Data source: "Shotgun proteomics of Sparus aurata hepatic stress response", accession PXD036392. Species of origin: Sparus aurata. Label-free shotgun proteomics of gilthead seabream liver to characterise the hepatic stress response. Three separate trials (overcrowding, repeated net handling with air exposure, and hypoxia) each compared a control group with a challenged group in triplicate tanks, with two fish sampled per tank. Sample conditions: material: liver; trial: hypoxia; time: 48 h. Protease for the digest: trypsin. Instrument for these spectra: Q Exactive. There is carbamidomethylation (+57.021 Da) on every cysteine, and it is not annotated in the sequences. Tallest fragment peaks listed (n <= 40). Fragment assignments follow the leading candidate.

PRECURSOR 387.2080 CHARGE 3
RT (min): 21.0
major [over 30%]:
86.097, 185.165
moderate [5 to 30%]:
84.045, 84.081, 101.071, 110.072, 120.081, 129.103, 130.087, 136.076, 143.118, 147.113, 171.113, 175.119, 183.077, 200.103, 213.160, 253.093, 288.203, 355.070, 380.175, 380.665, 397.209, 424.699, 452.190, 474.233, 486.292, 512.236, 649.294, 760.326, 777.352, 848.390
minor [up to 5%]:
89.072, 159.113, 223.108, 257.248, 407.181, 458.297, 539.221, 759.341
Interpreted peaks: 84.045 Q-NH3 immonium, 84.081 K-NH3 immonium, 86.097 L/I immonium, 101.071 Q immonium, 110.072 H immonium, 129.103 y1-H2O, 130.087 y1-NH3, 136.076 Y immonium, 143.118 internal VA-CO, 147.113 y1, 171.113 internal VA, 185.165 a2, 200.103 internal AQ, 213.160 b2, 253.093 internal HD, 380.665 y6-NH3²⁺, 397.209 y3, 424.699 y7²⁺, 452.190 internal AQHD, 474.233 y8²⁺, 512.236 y4, 649.294 y5, 759.341 y6-H2O, 760.326 y6-NH3, 777.352 y6, 848.390 y7
Sequences that fit:
1. VLVAQHDSYK - 99%
Elemental formula: C52H82N14O16; Monoisotopic mass: 1158.6033 Da; Intensity explained: 83%; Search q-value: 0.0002; Species: Sparus aurata; Observed mass: 1158.602 Da; Residues whose order the peaks leave open: V1-L2, S8-Y9